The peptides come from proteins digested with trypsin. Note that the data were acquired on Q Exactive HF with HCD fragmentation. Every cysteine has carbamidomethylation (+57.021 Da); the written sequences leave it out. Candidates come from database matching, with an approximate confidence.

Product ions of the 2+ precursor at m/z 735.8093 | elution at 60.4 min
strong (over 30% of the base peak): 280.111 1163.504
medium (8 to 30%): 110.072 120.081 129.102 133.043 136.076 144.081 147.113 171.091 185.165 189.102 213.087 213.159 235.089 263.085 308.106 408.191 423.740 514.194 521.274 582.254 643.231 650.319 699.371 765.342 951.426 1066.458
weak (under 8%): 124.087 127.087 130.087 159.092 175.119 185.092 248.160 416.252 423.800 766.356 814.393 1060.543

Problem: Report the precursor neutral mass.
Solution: Applying (m/z − 1.00728) × 2 yields 1469.604 Da.

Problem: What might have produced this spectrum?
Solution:
- CFPDWDEICTK	0.99

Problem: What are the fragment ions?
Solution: a2 = 280.11, y9 = 1163.50, y7 = 951.43, immonium F = 120.08, y8 = 1066.46, a1 = 133.04, y9++ = 582.25, y3 = 408.19, internal PDWDE = 643.23, internal PD = 213.09, y6 = 765.34, y1 = 147.11, internal PDWD = 514.19, y5 = 650.32, b2 = 308.11, y1-H2O = 129.10, y4 = 521.27, immonium W = 159.09, y1-NH3 = 130.09, internal PD-CO = 185.09, y2 = 248.16

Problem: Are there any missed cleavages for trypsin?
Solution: Missed sites: 0.